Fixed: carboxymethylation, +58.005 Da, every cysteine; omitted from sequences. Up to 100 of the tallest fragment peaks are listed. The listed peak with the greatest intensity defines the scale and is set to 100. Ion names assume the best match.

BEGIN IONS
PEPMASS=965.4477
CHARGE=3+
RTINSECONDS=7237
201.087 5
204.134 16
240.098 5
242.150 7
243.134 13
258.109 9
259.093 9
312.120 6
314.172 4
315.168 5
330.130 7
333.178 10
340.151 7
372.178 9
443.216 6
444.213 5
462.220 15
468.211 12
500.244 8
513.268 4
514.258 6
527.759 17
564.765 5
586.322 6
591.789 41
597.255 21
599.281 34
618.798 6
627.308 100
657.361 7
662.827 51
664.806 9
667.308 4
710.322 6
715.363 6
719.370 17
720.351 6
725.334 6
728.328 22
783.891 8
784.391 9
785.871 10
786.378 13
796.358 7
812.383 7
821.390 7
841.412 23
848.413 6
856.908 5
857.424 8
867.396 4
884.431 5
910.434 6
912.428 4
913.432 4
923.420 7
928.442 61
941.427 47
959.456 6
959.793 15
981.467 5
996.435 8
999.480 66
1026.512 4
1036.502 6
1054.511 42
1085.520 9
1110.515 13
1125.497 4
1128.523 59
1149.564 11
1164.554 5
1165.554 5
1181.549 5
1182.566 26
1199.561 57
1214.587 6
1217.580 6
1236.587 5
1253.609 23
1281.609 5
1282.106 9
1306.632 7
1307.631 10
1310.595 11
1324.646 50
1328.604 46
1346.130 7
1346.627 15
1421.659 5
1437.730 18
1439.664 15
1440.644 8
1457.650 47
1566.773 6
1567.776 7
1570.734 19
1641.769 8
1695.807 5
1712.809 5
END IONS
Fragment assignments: internal EA (201.087); y2 (204.134); internal EQ-H2O (240.098); internal IQ (242.150); internal EI (243.134); internal EQ (258.109); internal EE (259.093); internal EEA-H2O (312.120); internal ALE (314.172); y3-H2O (315.168); internal EEA (330.130); y3 (333.178); b3 (340.151); internal LEE (372.178); internal ALEE (443.216); y4-H2O (444.213); y4 (462.220); b4 (468.211); y9 2+ (500.244); b9 2+ (527.759); y10 2+ (564.765); b10 2+ (591.789); b5 (597.255); y5 (599.281); b11-NH3 2+ (618.798); b11 2+ (627.308); b12 2+ (662.827); y12 2+ (664.806); y6-H2O (710.322); b13 2+ (719.370); y6 (728.328); b14 2+ (783.891); a7 (784.391); y14 2+ (785.871); y14 2+ isotope (786.378); b7 (812.383); y15 2+ (821.390); y7 (841.412); b15 2+ (848.413); y16 2+ (856.908); y8-H2O (910.434); y17-NH3 2+ (912.428); a8 (913.432); b8-H2O (923.420); y8 (928.442); b8 (941.427); p-H2O 3+ (959.456); p-NH3 3+ (959.793); y9-H2O (981.467); y9 (999.480); a9 (1026.512); b9-H2O (1036.502); b9 (1054.511); y20 2+ (1085.520); y10-H2O (1110.515); y10 (1128.523); y21 2+ (1149.564); b10-H2O (1164.554); b10-NH3 (1165.554); y11-H2O (1181.549); b10 (1182.566); y11 (1199.561); b11-NH3 (1236.587); b11 (1253.609); b23 2+ (1281.609); b23 2+ isotope (1282.106); b12-H2O (1306.632); b12-NH3 (1307.631); y12-H2O (1310.595); b12 (1324.646); y12 (1328.604); b24 2+ (1346.130); b24 2+ isotope (1346.627); b13 (1437.730); y13 (1457.650); b14 (1566.773); b14 isotope (1567.776); y14 (1570.734); y15 (1641.769); b15 (1695.807); y16 (1712.809)
Leading candidate: [Gln->pyro-Glu]-QVEQEKSEIQAALEEAEASLEHEEGK (prob. 0.90)
PTMs: cyclisation to pyroglutamate on the N-terminus
Elemental formula: C121H192N32O50
Calculated monoisotopic mass: 2893.3465 Da
Intensity explained: 92%

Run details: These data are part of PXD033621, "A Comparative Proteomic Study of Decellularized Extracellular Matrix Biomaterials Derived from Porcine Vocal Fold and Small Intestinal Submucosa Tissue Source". Species of origin: Sus scrofa. The sample: material: vocal fold; treatment: decellularized. The enzyme used for digestion was trypsin. Spectra were acquired on Orbitrap Fusion.